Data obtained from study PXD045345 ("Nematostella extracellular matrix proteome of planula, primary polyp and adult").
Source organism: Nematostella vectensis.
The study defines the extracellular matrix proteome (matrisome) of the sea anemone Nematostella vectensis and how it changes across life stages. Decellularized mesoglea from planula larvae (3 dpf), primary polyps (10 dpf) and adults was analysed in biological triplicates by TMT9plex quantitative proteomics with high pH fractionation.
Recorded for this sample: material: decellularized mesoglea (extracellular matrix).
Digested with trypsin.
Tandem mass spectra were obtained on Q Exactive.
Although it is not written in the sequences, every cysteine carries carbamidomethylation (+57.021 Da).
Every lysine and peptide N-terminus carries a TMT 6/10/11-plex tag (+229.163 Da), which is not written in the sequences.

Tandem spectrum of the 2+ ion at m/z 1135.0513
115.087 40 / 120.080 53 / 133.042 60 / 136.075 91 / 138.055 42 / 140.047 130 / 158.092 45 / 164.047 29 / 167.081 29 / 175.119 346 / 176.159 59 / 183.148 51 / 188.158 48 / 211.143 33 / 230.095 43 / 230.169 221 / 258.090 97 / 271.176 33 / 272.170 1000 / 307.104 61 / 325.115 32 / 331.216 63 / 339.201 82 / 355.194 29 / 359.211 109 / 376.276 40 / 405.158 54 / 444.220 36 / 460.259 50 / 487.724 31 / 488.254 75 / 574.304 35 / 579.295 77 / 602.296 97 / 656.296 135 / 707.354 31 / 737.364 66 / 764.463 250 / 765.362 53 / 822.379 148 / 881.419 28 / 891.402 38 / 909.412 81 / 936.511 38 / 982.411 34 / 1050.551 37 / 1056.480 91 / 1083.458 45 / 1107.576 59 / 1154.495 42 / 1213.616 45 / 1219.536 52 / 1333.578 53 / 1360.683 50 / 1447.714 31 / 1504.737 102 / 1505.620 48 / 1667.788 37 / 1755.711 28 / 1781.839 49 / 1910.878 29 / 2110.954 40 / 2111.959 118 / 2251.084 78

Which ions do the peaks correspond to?
mz,ion
175.119,y1
764.463,y6
936.511,y8
1050.551,y9
1213.616,y10
1360.683,y11
1447.714,y12
1504.737,y13
1667.788,y14
1781.839,y15
1910.878,y16
359.211,b1
488.254,b2
602.296,b3
765.362,b4
822.379,b5
909.412,b6
1056.480,b7
1219.536,b8
1333.578,b9
1505.620,b11
1755.711,b13
158.092,y1-NH3
271.176,y2-NH3
891.402,b6-H2O
331.216,a1
460.259,a2
574.304,a3
737.364,a4
881.419,a6
120.080,imm F
136.075,imm Y
230.169,tag ion

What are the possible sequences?
- EENYGSFYNGDSYIILR (confidence 99%)

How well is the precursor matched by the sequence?
The theoretical m/z is 1135.0524, which gives an error of -0.9 ppm.

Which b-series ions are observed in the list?
b1, b2, b3, b4, b5, b6, b7, b8, b9, b11 and b13.

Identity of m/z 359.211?
m/z: 359.211 | Ion: b1 | Description: the first residue (E), charge 1+